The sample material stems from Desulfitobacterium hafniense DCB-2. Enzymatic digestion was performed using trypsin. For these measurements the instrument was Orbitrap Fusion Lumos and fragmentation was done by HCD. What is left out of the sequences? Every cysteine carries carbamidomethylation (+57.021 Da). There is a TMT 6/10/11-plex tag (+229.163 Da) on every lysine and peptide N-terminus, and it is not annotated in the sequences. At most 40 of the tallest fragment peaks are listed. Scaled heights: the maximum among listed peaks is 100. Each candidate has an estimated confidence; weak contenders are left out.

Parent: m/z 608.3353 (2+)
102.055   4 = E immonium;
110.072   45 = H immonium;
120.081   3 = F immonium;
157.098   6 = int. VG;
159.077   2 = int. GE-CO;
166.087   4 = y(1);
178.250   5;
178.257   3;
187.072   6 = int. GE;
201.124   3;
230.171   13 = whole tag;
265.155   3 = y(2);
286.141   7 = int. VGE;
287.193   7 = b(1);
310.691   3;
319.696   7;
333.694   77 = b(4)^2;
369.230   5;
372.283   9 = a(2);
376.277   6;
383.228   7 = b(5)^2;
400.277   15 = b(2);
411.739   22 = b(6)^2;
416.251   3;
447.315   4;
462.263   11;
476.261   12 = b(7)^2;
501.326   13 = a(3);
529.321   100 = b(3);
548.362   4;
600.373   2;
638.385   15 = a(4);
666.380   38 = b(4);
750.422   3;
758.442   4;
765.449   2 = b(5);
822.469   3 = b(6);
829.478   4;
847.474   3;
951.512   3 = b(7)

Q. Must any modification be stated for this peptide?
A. No modifications to list.

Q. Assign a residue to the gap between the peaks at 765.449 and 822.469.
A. A difference of 57.020 is observed; it matches glycine (G), residue mass 57.021.

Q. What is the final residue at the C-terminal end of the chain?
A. Phenylalanine (F).

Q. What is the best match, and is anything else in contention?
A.
1) GIEHVGEVF | 0.99

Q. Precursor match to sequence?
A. Compared with the calculated m/z (608.3322), the error amounts to +5.1 ppm.

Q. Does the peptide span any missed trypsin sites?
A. Missed sites: 0.

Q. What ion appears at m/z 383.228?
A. The identity of the m/z 383.228 peak is b(5)^2: the first 5 residues (GIEHV), charge 2+.